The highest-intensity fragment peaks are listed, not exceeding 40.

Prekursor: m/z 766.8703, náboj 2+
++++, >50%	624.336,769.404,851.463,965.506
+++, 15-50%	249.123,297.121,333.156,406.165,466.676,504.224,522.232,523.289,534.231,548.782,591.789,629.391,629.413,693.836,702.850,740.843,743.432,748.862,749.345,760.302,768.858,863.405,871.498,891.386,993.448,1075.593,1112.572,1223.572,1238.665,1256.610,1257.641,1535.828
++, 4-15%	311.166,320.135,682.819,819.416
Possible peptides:
1. EFGSFNNLTTQFK, 99%
Modifications: none
Formula: C70H101N17O22
Calculated monoisotopic mass: 1531.7307 Da
Intensity explained: 30%
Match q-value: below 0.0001
From protein: Superoxide dismutase (SAMN05444388_105342, A0A1M5PEC3)
Protein's organism: Flavobacterium johnsoniae
Measured neutral mass: 1531.726 Da
Stretches of unproven order: E1-S4, N7-L8, T10-K13
Labelled peaks: 523.289 = y4 | 624.336 = y5 | 851.463 = y7 | 965.506 = y8 | 1112.572 = y9 | 591.789 = y10-NH3++ | 693.836 = y12-NH3++ | 249.123 = a2

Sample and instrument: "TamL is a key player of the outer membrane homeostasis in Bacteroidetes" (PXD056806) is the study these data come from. Species sampled: Flavobacterium johnsoniae. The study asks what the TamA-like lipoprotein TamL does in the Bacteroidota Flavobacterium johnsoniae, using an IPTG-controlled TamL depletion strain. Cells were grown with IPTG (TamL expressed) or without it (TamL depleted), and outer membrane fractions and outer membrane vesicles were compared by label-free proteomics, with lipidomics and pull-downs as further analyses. Experimental condition: medium: CYE medium. Protein digestion was performed with trypsin. MS/MS acquired on timsTOF Pro.